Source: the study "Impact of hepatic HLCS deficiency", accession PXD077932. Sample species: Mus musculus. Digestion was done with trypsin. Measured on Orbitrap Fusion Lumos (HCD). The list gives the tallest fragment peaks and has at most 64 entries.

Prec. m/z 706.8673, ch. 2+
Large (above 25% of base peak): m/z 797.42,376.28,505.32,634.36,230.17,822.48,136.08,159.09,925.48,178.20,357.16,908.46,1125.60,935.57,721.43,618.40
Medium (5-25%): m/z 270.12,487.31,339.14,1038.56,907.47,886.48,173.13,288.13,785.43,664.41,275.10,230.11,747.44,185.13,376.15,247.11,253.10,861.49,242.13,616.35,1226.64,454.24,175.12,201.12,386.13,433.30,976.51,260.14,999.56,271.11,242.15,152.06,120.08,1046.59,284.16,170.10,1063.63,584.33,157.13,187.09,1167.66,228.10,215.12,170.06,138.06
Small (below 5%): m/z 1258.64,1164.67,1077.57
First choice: WTSLQYEEK[+229.1629] - very high
PTMs: a TMT 6/10/11-plex tag on K9 | Chemical formula: C62[13C]4H98N13[15N]O20 | Calculated mass: 1411.7186 Da | Precursor error: +1.0 ppm | Intensity explained: 61% | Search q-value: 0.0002 | Protein match: E3 ubiquitin-protein ligase RNF213 (Rnf213, E9Q555) | Position in protein: 548-556 | Observed mass: 1411.720 Da
Peak labels: 136.08 Y immonium, 159.09 W immonium, 173.13 internal-SL-CO, 201.12 internal-SL, 230.17 intact tag, 242.15 internal-LQ, 260.14 a2+, 270.12 b2-H2O+, 288.13 b2+, 357.16 b3-H2O+, 376.28 y1+, 454.24 y5-H2O++, 487.31 y2-H2O+, 505.32 y2+, 616.35 y3-H2O+, 634.36 y3+, 797.42 y4+, 907.47 y5-H2O+, 908.46 y5-NH3+, 925.48 y5+, 1038.56 y6+, 1125.60 y7+, 1226.64 y8+